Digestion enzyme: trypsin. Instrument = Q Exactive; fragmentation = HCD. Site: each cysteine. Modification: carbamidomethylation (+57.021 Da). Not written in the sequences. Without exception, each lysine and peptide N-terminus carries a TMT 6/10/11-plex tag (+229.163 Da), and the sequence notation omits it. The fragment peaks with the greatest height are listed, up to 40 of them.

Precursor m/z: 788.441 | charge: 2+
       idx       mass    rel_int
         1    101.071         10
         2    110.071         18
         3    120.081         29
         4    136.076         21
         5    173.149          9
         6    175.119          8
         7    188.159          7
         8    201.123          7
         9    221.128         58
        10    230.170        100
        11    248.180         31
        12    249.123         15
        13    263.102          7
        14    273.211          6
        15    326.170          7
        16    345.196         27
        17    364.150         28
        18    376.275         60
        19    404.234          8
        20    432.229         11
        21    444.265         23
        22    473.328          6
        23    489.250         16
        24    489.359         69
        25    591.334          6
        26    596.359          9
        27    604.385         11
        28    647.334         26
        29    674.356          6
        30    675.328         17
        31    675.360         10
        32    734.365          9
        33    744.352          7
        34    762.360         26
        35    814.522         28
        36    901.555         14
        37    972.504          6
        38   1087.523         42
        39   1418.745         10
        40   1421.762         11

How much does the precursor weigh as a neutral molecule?
The neutral mass is 1574.867 Da, from (m/z − 1.00728) × 2.

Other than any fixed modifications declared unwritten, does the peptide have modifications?
Modifications to report: none.

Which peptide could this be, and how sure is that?
  DSGWSPLDIK [99%]

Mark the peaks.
{"y1": 376.275, "y2": 489.359, "y3": 604.385, "y5": 814.522, "y6": 901.555, "b1": 345.196, "b2": 432.229, "b3": 489.250, "b4": 675.328, "b5": 762.360, "b7": 972.504, "b8": 1087.523, "b5-H2O": 744.352, "a2": 404.234, "a4": 647.334, "a5": 734.365, "int. PLD": 326.170, "tag ion": 230.170}